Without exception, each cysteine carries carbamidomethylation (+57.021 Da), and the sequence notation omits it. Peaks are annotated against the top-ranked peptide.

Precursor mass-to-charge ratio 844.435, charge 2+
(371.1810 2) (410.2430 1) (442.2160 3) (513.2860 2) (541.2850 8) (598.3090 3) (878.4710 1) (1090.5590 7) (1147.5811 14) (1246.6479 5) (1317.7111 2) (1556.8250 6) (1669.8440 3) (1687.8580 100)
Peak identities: 371.1810 b4 | 410.2430 int(PAAAV) | 442.2160 b5 | 513.2860 a6 | 541.2850 b6 | 598.3090 b7 | 878.4710 y7 | 1090.5590 y9 | 1147.5811 y10 | 1246.6479 y11 | 1317.7111 y12 | 1556.8250 y15 | 1687.8580 precursor
Best hit: MPAAAVGPDVQVVYDR [highly likely]
Modifications: none; Molecular formula: C74H118N20O23S; Calculated mass: 1686.8399 Da; Intensity explained: 98%; Bonds covered: 6 of 15; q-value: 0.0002; Residues whose order the peaks leave open: P2-A4, P8-D9, V10-R16

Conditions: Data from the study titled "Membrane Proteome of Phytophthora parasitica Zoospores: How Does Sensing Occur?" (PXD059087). The sample derives from Phytophthora nicotianae. Conditions of this sample: material: zoospore flagella membrane fraction; time: zoospore stage; medium: V8 liquid medium, then 2% water agar for 7 days, zoospores released in water; extract: membrane-enriched (Mem-PER), SDS-PAGE gel band in-gel tryptic digest. The protein sample was treated with trypsin for digestion. Instrument of acquisition: timsTOF Pro.